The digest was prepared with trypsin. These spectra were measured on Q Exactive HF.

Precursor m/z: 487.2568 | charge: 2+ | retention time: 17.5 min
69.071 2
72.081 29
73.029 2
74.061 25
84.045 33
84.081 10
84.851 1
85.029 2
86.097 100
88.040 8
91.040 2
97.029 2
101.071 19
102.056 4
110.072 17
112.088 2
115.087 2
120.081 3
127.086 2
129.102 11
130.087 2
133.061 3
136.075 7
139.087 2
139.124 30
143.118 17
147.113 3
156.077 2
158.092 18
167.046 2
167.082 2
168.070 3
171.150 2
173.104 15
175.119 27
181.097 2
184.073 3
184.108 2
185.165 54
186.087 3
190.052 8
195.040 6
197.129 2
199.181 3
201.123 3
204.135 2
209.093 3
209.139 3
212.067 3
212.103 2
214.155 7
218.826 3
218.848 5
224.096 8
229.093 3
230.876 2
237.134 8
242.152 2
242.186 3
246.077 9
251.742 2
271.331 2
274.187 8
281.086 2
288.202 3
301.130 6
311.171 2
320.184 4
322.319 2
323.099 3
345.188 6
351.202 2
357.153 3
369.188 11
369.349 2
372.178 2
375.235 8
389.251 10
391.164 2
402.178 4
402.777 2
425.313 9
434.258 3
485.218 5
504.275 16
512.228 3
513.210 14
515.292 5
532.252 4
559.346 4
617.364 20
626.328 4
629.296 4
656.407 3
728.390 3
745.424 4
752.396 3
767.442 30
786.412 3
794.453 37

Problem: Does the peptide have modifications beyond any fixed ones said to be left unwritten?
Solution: No.

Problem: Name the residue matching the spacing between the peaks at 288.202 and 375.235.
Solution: The spacing of 87.033 matches serine (S), whose residue mass is 87.032.

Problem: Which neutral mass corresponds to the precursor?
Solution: Subtract 1.00728 from the m/z and multiply the result by 2: 972.499 Da.

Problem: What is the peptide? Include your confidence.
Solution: NNQIESIR [secure]

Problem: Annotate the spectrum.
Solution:
ion	m/z
y1	175.119
y2	288.202
y3	375.235
y4	504.275
y5	617.364
y6	745.424
b2	229.093
b3	357.153
y1-17	158.092
y6-17	728.390
b2-17	212.067
imm. E-18	84.045
imm. L/I	86.097
imm. Q	101.071
imm. E	102.056
imm. R-17	112.088